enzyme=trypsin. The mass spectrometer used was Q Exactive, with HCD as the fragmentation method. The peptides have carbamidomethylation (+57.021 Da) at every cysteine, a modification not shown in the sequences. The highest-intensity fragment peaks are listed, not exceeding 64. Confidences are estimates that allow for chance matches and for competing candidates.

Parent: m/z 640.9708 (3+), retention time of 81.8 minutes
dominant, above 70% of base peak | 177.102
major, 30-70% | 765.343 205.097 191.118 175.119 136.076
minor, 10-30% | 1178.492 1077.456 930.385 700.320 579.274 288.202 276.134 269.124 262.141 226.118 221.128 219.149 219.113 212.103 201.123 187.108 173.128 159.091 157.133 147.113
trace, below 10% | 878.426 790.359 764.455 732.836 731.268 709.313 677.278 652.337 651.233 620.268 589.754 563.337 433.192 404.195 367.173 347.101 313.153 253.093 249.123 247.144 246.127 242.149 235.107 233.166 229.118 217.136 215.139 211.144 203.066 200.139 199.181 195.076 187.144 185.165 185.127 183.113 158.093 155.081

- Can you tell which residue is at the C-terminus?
  R, arginine.

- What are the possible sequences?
  NPGYPQSEGLLGECMIR, very strong, 99%

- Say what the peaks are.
  136.076 = imm(Y), 158.093 = y1-NH3, 175.119 = y1, 195.076 = b2-NH3, 212.103 = b2, 269.124 = b3, 288.202 = y2, 313.153 = internal PQS, 347.101 = internal GEC, 579.274 = y4, 765.343 = y6, 878.426 = y7, 930.385 = b9

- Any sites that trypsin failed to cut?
  It has none.